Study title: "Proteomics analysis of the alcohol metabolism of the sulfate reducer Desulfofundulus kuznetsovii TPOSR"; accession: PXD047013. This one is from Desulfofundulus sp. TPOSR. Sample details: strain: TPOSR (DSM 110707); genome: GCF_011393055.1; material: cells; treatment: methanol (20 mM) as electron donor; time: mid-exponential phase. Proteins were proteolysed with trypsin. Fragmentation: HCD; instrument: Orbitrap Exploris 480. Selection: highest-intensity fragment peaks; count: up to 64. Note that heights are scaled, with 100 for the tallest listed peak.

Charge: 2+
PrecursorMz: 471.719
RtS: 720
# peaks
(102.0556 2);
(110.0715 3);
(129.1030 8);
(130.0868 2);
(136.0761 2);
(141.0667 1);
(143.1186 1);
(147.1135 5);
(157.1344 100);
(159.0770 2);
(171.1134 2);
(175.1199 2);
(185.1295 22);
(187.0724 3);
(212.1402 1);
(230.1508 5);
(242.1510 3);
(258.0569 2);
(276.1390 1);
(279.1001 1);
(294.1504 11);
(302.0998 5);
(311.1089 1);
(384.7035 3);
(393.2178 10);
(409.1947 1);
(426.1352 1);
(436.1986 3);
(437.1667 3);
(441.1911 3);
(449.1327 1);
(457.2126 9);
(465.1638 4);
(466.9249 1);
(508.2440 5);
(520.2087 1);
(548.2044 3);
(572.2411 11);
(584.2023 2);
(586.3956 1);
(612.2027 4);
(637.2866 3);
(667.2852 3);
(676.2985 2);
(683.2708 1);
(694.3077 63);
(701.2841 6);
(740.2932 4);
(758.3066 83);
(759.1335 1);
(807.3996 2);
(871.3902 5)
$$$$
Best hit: ALGEDYM[+15.9949]K
Confidence: 0.99
Not ruled out: n/a
Elemental formula: C40H63N9O15S
Calculated mass: 941.4164 Da
Matched intensity: 90%
Backbone bonds with an ion: 7 of 7
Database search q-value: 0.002
Precursor neutral mass: 941.423 Da
Specificity: one end was not made by the enzyme
Peak identities: y1 = 147.1135 | y2 = 294.1504 | y3 = 457.2126 | y4 = 572.2411 | y5 = 701.2841 | y6 = 758.3066 | y7 = 871.3902 | y7++ = 436.1986 | b2 = 185.1295 | b3 = 242.1510 | y1-H2O = 129.1030 | y1-NH3 = 130.0868 | y2-CH4SO = 230.1508 | y2-H2O = 276.1390 | y3-CH4SO = 393.2178 | y4-CH4SO = 508.2440 | y5-CH4SO = 637.2866 | y5-H2O = 683.2708 | y6-CH4SO = 694.3077 | y6-H2O = 740.2932 | a2 = 157.1344 | LG-CO internal = 143.1186 | GE-CO internal = 159.0770 | LG internal = 171.1134 | GE internal = 187.0724 | DY internal = 279.1001 | GED internal = 302.0998 | YM[+15.9949] internal = 311.1089 | DYM[+15.9949] internal = 426.1352 | GEDY internal = 465.1638 | E immonium = 102.0556 | Y immonium = 136.0761